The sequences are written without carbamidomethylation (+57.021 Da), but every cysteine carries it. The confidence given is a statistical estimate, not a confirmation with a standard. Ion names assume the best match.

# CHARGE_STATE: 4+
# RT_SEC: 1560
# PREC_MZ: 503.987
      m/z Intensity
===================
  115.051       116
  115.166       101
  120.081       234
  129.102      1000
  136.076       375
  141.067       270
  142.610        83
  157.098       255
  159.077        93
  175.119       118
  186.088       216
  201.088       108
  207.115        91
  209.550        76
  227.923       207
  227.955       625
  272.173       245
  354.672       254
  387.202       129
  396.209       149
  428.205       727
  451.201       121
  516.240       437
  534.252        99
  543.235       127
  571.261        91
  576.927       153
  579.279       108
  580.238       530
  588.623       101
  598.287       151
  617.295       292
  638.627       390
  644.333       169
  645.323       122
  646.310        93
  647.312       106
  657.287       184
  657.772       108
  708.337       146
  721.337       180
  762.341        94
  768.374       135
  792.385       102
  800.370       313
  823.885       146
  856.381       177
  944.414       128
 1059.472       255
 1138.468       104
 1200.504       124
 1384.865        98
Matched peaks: {"y1 +R": 175.119, "y3 +M[Oxidation]E": 451.201, "y4 +E": 580.238, "y5 +K": 708.337, "y5++": 354.672, "y6++ +F": 428.205, "y8++ +DD": 543.235, "y9 +D": 1200.504, "y10++ +L": 657.287, "y11++ +K": 721.337, "y13++ +GT": 800.370, "y14+++ +E": 576.927, "y17+++ +GGA": 638.627, "b2 +VG": 157.098, "y3-CH4SO": 387.202, "y4-CH4SO": 516.240, "y6-CH4SO++": 396.209, "y13-CH4SO++": 768.374, "y14-NH3++": 856.381, "b12-NH3++": 571.261, "a2": 129.102, "int(GG)": 115.051, "int(GT-H2O)": 141.067, "int(GT)": 159.077, "int(GGA)": 186.088, "int(AE)": 201.088, "imm. F": 120.081}
Sequence: VGGAEGTKLDDDFKEM[Oxidation]ER (99%)
Mods: oxidation on M16; Elemental formula: C83H133N23O33S; Theoretical neutral mass: 2011.9157 Da; Explained intensity: 62%; Cleavages seen: 13 of 17; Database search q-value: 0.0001

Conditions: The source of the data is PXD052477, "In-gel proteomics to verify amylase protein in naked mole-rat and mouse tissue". Species listed for the study: Mus musculus and Heterocephalus glaber. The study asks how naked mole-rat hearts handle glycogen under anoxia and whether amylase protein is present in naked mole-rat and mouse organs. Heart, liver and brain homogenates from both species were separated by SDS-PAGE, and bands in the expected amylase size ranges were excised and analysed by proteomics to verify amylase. Sample details: extract: in-gel tryptic digest. The digesting enzyme was trypsin. Fragmentation: HCD; instrument: Orbitrap Exploris 480.